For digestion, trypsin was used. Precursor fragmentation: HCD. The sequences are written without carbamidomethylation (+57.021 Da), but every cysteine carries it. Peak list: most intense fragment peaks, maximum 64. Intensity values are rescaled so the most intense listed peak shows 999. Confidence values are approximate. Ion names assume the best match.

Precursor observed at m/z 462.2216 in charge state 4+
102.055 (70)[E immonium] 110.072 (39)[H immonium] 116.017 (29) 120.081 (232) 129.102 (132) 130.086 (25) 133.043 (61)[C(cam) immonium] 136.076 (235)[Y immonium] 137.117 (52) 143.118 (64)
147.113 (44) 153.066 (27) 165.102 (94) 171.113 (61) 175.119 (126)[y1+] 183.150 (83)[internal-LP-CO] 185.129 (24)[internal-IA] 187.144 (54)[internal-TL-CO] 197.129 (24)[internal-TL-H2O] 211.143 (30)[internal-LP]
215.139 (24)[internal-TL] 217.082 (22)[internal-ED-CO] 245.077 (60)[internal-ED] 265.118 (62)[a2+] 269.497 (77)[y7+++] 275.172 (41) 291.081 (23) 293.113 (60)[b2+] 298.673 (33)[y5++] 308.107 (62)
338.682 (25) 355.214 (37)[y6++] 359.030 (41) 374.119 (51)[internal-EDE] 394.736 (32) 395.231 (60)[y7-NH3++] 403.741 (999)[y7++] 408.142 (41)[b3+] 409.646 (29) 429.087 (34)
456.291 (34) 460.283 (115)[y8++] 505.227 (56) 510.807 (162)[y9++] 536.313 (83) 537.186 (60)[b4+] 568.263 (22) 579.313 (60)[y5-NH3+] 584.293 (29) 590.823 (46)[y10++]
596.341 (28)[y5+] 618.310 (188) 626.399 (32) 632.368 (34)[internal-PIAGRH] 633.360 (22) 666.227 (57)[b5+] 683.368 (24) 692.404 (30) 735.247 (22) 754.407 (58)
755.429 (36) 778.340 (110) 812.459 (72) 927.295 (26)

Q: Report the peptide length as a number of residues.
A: 15 residues long.

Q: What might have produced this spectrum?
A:
1. YEDEECTLPIAGRHR: 99%

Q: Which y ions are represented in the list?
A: y1, y5, y6, y7, y8, y9 and y10.

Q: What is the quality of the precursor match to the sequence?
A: m/z (calc) = 462.2192; error = +5.3 ppm.